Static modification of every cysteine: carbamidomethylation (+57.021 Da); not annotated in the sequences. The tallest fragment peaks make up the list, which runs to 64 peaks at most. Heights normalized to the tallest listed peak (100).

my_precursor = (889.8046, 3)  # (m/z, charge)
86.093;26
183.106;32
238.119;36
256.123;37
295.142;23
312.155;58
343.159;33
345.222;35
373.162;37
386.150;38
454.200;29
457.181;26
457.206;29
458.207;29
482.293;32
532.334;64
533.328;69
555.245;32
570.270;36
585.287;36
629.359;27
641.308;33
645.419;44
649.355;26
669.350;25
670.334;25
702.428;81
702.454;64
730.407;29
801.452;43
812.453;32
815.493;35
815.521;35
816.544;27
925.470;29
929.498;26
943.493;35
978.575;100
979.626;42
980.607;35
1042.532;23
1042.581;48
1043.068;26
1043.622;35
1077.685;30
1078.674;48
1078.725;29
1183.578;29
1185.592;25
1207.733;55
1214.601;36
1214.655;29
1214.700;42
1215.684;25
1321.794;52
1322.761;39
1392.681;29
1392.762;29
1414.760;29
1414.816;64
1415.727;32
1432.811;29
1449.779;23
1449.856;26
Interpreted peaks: 345.222: y3 +GIR, 482.293: y4 +H, 629.359: y5 +F, 730.407: y6 +T, 801.452: y7 +A, 929.498: y8 +Q, 1042.581: y9 +L, 1214.655: y11 +GD, 1414.760: y13 +SI, 585.287: b6, 312.155: b3-H2O
Peptide: VTEPSAPCQALVSIGDLQATFHGIR
Match confidence: highly likely, 90%
Chemical formula: C116H187N33O37S
Mass error: +16.2 ppm
Intensity explained: 17%
Cleavages seen: 10 of 24
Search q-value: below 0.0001
Measured neutral mass: 2666.392 Da

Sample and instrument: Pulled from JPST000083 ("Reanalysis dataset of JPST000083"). The origin of the sample is Homo sapiens. Conditions of this sample: strain: 414C2 induced pluripotent stem cell line; material: cells. The protease here was trypsin. Recorded on TripleTOF 5600.